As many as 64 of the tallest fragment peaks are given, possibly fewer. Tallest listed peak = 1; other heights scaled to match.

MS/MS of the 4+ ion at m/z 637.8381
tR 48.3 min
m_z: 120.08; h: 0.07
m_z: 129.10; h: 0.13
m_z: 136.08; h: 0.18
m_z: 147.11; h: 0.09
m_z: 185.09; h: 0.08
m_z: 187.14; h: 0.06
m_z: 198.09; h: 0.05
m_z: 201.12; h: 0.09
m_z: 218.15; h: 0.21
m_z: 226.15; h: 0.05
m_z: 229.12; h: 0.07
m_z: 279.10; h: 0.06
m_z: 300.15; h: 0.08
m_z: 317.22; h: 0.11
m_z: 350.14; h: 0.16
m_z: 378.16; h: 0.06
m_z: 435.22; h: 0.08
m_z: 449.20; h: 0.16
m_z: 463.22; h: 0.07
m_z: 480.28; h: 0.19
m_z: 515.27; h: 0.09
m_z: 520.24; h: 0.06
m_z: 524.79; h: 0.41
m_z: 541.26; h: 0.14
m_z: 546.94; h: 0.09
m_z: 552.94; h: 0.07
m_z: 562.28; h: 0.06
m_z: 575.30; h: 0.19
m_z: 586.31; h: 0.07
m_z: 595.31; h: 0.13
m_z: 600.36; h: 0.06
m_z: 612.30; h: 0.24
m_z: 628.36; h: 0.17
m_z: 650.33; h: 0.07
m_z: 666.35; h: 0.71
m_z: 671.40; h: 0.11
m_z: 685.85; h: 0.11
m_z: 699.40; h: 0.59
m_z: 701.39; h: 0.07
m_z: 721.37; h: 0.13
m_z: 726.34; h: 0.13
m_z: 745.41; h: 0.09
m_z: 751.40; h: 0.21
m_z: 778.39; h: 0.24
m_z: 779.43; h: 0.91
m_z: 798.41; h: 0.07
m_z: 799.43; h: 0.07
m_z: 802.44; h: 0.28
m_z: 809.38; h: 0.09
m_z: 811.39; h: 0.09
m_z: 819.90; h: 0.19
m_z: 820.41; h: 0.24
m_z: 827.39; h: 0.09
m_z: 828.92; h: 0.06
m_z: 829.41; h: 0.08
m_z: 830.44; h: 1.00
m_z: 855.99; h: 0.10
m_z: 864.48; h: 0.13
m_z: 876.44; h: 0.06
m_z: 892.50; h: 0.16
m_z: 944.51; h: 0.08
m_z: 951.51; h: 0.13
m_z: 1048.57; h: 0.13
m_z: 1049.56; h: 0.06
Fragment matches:
147.11: y1
218.15: y2
317.22: y3
480.28: y4
595.31: y5
666.35: y6
779.43: y7
515.27: b5
628.36: b6
699.40: b7
830.44: b8
650.33: b12^2+
685.85: b13^2+
721.37: b14^2+
778.39: b15^2+
828.92: b16^2+
552.94: b16^3+
129.10: y1-H2O
201.12: y2-NH3
819.90: b16-H2O^2+
820.41: b16-NH3^2+
876.44: b17-H2O^2+
671.40: a7
802.44: a8
226.15: internal PK
279.10: internal DY
300.15: internal IAD
350.14: internal ADY
378.16: internal DYV
449.20: internal ADYV
463.22: internal IADY
541.26: internal PKDEA
612.30: internal PKDEAA
136.08: immonium Y
Likeliest peptide: IRGGMLAMPKDEAANTLIADYVAK (very strong)
Mods: none
Intensity explained: 70%
Cleavages seen: 16 of 23
From protein: Collectin-10 (COLEC10, Q9Y6Z7)

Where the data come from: Biological source: Homo sapiens. Digestion of the proteins employed trypsin. The data were collected using HCD fragmentation.